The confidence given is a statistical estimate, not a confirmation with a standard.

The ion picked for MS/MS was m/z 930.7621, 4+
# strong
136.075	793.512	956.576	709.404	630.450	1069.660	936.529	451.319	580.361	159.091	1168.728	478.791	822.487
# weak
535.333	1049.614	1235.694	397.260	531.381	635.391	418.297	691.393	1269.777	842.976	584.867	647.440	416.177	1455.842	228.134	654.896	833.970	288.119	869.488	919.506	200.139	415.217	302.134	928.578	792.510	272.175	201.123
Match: [TMTpro]-LLVYYIVTGEQTAELVSDSVWLNIEEK[TMTpro]
Match confidence: 99%
Chemical formula: C159[13C]14H273N33[15N]4O52
Precursor mass error: -0.4 ppm
Backbone bonds with an ion: 16 of 26
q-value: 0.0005
Source protein: Complement C5 (C5, P01031)
Measured neutral mass: 3719.019 Da
Order not shown by the fragments: G9-E10, Q11-V20
Peak assignments:
mz,ion
136.075,Imm-Y
159.091,Imm-W
200.139,int. LN-CO
201.123,int. VT
228.134,int. LN
288.119,int. TGE
302.134,int. TAE
415.217,int. TAEL
416.177,int. TGEQ
418.297,b1
451.319,y1
531.381,b2
580.361,y2
630.450,b3
691.393,y3-H2O
709.404,y3
793.512,b4
822.487,y4
919.506,y5-NH3
928.578,a5
936.529,y5
956.576,b5
1049.614,y6
1069.660,b6
1168.728,b7
1235.694,y7
1269.777,b8
1455.842,b10

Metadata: Sample origin: Homo sapiens. Digestion protease: trypsin. How were the spectra acquired? On Orbitrap Exploris 480, using HCD.